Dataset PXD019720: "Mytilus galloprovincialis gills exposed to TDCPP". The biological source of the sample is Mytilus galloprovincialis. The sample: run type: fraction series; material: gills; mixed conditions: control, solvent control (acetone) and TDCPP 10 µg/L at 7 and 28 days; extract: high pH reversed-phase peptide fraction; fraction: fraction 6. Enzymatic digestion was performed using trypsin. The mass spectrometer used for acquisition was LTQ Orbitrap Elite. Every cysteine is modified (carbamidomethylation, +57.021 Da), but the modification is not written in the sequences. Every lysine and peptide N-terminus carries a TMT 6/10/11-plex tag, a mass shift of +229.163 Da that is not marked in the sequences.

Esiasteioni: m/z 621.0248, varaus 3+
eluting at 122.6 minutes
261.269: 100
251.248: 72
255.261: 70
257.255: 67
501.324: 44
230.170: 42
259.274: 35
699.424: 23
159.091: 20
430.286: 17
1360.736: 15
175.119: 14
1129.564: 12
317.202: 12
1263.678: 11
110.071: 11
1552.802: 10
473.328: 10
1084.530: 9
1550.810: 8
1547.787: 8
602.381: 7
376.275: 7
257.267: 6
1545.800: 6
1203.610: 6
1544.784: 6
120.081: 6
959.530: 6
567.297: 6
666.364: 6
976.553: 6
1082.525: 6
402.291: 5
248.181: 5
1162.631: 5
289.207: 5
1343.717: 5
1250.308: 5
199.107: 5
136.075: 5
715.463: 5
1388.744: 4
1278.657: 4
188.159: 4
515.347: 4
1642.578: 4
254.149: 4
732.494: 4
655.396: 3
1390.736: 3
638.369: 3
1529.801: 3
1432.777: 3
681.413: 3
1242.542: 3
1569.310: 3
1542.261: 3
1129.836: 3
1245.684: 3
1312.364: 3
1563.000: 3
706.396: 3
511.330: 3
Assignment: SLAPTWEDLSKR
Probability: 99%
Modified residues: only the fixed ones; Formula: C78[13C]8H139N19[15N]2O24; Calculated mass: 1860.0511 Da; Intensity explained: 34%; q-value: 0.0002; Protein match: Thioredoxin domain-containing protein 5 (MGAL_10B041593, A0A8B6BT38); Taxon: Mytilus galloprovincialis; Observed mass: 1860.053 Da; Order taken from the database: E7-D8, L9-K11
Fragment annotation: 175.119 (y1); 732.494 (y4); 976.553 (y6); 1162.631 (y7); 1263.678 (y8); 1360.736 (y9); 317.202 (b1); 430.286 (b2); 501.324 (b3); 699.424 (b5); 1129.564 (b8); 515.347 (y2-NH3); 602.381 (y3-NH3); 715.463 (y4-NH3); 959.530 (y6-NH3); 1245.684 (y8-H2O); 1343.717 (y9-NH3); 681.413 (b5-H2O); 289.207 (a1); 402.291 (a2); 473.328 (a3); 159.091 (imm(W)); 230.170 (whole tag)